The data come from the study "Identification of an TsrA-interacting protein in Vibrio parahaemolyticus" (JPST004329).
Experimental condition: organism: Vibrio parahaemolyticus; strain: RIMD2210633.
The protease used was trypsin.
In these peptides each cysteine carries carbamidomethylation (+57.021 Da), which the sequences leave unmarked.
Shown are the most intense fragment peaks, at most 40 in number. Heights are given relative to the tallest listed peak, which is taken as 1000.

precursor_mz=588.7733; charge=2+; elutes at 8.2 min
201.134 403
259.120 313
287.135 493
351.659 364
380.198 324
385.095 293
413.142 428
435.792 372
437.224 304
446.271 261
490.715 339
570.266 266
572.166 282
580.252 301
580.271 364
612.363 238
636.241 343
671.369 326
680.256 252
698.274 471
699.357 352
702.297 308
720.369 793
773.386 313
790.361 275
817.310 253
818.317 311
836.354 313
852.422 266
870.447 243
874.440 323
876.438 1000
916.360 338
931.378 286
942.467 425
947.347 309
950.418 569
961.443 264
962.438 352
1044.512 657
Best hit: unknown